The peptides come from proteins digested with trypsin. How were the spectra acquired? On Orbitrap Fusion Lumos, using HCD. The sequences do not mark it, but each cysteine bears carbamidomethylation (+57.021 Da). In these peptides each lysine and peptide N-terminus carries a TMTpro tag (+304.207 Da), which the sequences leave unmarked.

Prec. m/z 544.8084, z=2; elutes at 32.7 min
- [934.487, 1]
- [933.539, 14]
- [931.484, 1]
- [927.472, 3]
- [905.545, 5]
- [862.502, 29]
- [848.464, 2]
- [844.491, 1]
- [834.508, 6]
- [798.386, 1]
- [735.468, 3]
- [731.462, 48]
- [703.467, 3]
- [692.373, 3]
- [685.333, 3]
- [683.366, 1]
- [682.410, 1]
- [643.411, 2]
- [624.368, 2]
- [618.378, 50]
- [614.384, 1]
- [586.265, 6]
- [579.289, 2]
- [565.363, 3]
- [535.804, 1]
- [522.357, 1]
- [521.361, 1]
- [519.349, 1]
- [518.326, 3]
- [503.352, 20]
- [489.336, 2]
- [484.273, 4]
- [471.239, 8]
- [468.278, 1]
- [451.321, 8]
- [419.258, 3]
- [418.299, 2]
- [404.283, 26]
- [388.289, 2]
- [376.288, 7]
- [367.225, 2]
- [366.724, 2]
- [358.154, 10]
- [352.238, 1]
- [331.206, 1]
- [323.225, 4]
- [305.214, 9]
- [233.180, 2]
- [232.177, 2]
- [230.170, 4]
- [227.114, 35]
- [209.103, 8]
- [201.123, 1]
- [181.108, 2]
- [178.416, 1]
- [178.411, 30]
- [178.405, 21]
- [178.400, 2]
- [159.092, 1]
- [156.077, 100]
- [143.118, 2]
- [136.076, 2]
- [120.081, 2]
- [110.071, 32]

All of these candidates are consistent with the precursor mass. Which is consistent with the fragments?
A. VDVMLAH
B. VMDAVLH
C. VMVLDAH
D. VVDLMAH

Candidate D.

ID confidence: 0.99
Annotation: 110.071 (imm H); 156.077 (y1); 209.103 (y2-H2O); 227.114 (y2); 305.214 (tag ion); 358.154 (y3); 376.288 (a1); 404.283 (b1); 471.239 (y4); 503.352 (b2); 535.804 (precursor-H2O²⁺); 586.265 (y5); 618.378 (b3); 685.333 (y6); 703.467 (a4); 731.462 (b4); 834.508 (a5); 844.491 (b5-H2O); 862.502 (b5); 905.545 (a6); 933.539 (b6)